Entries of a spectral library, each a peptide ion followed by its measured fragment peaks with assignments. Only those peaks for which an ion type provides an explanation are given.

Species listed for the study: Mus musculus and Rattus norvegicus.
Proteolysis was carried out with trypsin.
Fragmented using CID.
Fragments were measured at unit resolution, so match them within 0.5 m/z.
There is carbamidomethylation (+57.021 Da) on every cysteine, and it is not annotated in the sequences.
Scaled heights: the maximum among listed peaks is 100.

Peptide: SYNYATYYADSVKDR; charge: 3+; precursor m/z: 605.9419
223.0:10 <a2>
251.1:4 <b2>
477.2:3 <y8++>
528.1:4 <b4>
558.8:4 <y9++>
635.8:3 <y11-H2O++>
644.8:35 <y11++>
717.5:2 <y12-H2O++>
726.4:31 <y12++>
774.7:16 <y13-H2O++ or y13-NH3++>
783.4:100 <y13++>
Chance of being right: 99%

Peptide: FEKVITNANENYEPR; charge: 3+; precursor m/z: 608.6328
272.1:79 <y2>
277.1:10 <b2>
401.2:69 <y3>
416.8:12 <b7++>
443.5:28 <b8-H2O++>
452.4:33 <b8++>
461.2:25 <y7++>
504.4:17 <b4>
553.9:14 <y9++>
564.3:92 <y4>
573.9:73 <b10++>
617.4:55 <b5>
618.4:11 <b5 isotope>
630.9:18 <b11++>
678.4:100 <y5>
679.3:31 <y5 isotope>
712.5:41 <b12++>
774.6:36 <y13++>
777.2:34 <b13++>
789.4:11 <y6-H2O>
807.5:42 <y6>
808.5:15 <y6 isotope>
832.5:15 <b7>
903.6:34 <b8>
904.5:24 <b8 isotope>
921.5:29 <y7>
922.5:13 <y7 isotope>
1017.6:11 <b9>
Chance of being right: 99%